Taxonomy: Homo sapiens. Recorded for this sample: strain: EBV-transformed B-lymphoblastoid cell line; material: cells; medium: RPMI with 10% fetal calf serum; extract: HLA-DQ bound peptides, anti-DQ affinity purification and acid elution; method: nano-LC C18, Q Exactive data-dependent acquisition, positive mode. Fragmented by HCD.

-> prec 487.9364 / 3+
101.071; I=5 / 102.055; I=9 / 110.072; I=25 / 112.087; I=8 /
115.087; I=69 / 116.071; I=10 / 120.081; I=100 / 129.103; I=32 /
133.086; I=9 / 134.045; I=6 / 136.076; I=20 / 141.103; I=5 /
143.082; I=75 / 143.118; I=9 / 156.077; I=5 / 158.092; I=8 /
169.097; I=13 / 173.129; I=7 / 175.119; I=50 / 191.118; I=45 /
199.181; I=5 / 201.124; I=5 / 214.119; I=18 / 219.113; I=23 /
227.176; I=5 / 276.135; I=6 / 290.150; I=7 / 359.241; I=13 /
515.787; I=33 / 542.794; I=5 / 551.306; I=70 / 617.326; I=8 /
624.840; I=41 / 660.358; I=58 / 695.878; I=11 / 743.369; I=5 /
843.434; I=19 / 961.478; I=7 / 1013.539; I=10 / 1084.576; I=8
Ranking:
1) AAAFAGLSREEALR (confidence 0.90)
PTMs: none; Elemental formula: C63H104N20O20; Theoretical neutral mass: 1460.7736 Da; Precursor mass error: +9.4 ppm; Matched intensity: 81%; Cleavages seen: 8 of 13; From protein: L-amino-acid oxidase (IL4I1, Q96RQ9); Residues: 404-417; Species: Homo sapiens; Neutral mass: 1460.787 Da; Residues the ladder does not order: G6-R9, A12-L13
Fragment ions:
101.071; I=5 (none) / 102.055; I=9 (imm(E)) / 110.072; I=25 (none) / 112.087; I=8 (imm(R-17)) /
115.087; I=69 (a2) / 116.071; I=10 (none) / 120.081; I=100 (imm(F)) / 129.103; I=32 (none) /
133.086; I=9 (none) / 134.045; I=6 (none) / 136.076; I=20 (none) / 141.103; I=5 (none) /
143.082; I=75 (b2) / 143.118; I=9 (none) / 156.077; I=5 (none) / 158.092; I=8 (y1-17) /
169.097; I=13 (none) / 173.129; I=7 (int(LS-28)) / 175.119; I=50 (y1) / 191.118; I=45 (int(AF-28)) /
199.181; I=5 (none) / 201.124; I=5 (int(LS)) / 214.119; I=18 (b3) / 219.113; I=23 (int(AF)) /
227.176; I=5 (none) / 276.135; I=6 (int(FAG)) / 290.150; I=7 (int(AAF)) / 359.241; I=13 (y3) /
515.787; I=33 (y9^2+) / 542.794; I=5 (y10-17^2+) / 551.306; I=70 (y10^2+) / 617.326; I=8 (y5) /
624.840; I=41 (y11^2+) / 660.358; I=58 (y12^2+) / 695.878; I=11 (y13^2+) / 743.369; I=5 (none) /
843.434; I=19 (y7-17) / 961.478; I=7 (none) / 1013.539; I=10 (y9-17) / 1084.576; I=8 (y10-17)